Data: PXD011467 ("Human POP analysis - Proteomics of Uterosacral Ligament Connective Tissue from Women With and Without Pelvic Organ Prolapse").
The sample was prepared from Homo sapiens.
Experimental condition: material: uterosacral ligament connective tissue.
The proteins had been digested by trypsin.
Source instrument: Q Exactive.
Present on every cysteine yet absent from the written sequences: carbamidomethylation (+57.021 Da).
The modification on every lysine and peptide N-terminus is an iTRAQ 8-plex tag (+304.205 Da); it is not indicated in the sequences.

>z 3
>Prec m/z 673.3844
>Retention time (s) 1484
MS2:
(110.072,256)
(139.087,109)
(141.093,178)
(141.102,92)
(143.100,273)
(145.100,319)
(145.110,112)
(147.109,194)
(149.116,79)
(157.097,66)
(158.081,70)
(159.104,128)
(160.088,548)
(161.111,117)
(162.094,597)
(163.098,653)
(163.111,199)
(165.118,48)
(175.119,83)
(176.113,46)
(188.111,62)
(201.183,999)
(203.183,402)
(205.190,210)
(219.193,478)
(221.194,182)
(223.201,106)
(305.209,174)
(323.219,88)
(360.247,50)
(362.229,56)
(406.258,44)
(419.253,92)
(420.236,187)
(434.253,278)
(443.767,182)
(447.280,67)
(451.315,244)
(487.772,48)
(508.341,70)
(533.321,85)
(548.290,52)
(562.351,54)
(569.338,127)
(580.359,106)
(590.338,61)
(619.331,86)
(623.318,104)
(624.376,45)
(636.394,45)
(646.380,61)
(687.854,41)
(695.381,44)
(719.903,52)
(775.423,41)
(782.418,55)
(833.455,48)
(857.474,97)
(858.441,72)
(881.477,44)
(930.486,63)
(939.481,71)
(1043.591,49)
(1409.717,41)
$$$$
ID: EVGKDVSDEK (good)
Modifications: only the fixed ones; Chemical formula: C66[13C]21H148N21[15N]3O29; Calculated monoisotopic mass: 2017.1460 Da; Precursor error: -7.2 ppm; Matched intensity: 14%; Bonds covered: 8 of 9; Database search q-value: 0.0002; Protein's organism: Homo sapiens; Neutral mass: 2017.131 Da; Order not shown by the fragments: K4-D5
Identified fragments:
305.209  intact tag
406.258  a1
434.253  b1
451.315  y1
533.321  b2
562.351  a3
569.338  b5 2+
580.359  y2
590.338  b3
695.381  y3
719.903  b8 2+
775.423  b9-H2O 2+
782.418  y4
881.477  y5